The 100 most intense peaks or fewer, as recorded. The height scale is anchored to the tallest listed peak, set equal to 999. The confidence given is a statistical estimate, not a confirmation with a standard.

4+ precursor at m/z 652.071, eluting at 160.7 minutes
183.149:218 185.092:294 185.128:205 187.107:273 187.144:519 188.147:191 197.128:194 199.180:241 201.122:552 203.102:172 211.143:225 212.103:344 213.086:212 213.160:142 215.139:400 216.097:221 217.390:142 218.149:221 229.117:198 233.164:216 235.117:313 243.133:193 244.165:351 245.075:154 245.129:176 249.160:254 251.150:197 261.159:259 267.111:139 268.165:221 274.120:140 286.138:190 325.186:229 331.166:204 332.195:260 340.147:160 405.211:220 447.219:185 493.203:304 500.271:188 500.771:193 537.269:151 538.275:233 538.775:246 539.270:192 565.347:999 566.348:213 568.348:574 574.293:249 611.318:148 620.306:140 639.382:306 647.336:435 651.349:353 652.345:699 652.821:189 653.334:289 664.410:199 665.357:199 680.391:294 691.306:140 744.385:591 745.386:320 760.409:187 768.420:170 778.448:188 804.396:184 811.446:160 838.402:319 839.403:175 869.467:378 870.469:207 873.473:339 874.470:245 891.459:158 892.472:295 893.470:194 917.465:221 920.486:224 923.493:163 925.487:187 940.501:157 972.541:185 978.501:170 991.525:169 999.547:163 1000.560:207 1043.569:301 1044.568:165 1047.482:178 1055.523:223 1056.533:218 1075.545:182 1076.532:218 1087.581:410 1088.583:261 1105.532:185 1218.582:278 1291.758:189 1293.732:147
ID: LKPNPDLM(+15.99)FTDVYDEM(+15.99)VPHIAK
Conf.: 90%
Molecular formula: C117H181N27O36S2
Monoisotopic mass: 2604.2604 Da
Bonds covered: 10 of 21
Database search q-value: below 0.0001
Species: Danio rerio
Precursor neutral mass: 2604.255 Da
Stretches of unproven order: L1-D6, F9-V12, P18-I20, A21-K22
Identified fragments: 201.122 y2-NH3 | 218.149 y2 | 565.347 y5 | 566.348 y5+i | 664.410 y6 | 665.357 b6 | 778.448 b7 | 811.446 y7 | 925.487 b8 | 940.501 y8 | 991.525 y9-CH4SO | 1055.523 y9 | 1056.533 y9+i | 1218.582 y10

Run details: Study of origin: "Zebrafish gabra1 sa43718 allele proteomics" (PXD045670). Sampled organism(s): Danio rerio. Digestion enzyme: trypsin. Data acquired on Q Exactive.